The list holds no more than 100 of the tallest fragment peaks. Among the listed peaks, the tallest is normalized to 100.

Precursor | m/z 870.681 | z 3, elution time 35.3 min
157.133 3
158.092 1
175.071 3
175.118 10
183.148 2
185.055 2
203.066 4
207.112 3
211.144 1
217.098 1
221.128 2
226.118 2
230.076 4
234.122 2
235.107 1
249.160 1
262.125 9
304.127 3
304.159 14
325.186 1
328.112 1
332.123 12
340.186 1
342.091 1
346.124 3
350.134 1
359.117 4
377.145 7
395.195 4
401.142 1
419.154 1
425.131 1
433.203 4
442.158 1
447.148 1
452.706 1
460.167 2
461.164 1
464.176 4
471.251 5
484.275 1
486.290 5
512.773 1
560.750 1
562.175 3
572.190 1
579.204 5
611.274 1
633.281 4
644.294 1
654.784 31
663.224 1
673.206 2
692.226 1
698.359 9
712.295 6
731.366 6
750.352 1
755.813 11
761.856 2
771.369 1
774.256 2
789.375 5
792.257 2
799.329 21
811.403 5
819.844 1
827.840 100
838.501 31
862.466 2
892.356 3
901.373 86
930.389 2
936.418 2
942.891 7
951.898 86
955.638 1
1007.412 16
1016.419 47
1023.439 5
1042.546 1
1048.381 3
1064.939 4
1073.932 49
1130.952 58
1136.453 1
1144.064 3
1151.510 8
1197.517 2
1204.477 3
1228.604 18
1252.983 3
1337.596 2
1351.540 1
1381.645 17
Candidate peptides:
1) DSFNDETFGSSDSTSEDRAEEER (prob. 0.99)
Mods: none
Molecular formula: C103H152N30O50
Calculated mass: 2609.0274 Da
Share of listed intensity explained: 77%
Bond coverage: 19 of 22
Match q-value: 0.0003
Neutral mass: 2609.021 Da
Order not shown by the fragments: D1-S2, S15-E16, A19-E20
Interpreted peaks:
158.092 y1-NH3
175.071 a2
175.118 y1
185.055 b2-H2O
203.066 b2
207.112 int. SF-CO
217.098 int. SF-H2O
230.076 int. ND
235.107 int. SF
304.159 y2
328.112 int. DET-H2O
332.123 b3-H2O
346.124 int. DET
350.134 b3
359.117 int. NDE
377.145 int. FND
395.195 y6²⁺
433.203 y3
447.148 b4-NH3
452.706 y7²⁺
460.167 int. NDET
464.176 b4
560.750 y9²⁺
562.175 b5-NH3
579.204 b5
611.274 y10²⁺
633.281 y5
654.784 y11²⁺
712.295 y12²⁺
755.813 y13²⁺
771.369 y6-H2O
789.375 y6
799.329 y14²⁺
827.840 y15²⁺
901.373 y16²⁺
942.891 y17-H2O²⁺
951.898 y17²⁺
1007.412 y18-H2O²⁺
1016.419 y18²⁺
1073.932 y19²⁺
1130.952 y20²⁺
1204.477 y21²⁺

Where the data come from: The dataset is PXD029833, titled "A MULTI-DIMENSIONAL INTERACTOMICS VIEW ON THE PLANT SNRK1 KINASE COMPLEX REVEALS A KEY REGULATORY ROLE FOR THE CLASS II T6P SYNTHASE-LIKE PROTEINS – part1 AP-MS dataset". The sample was obtained from Arabidopsis thaliana. Digested with trypsin.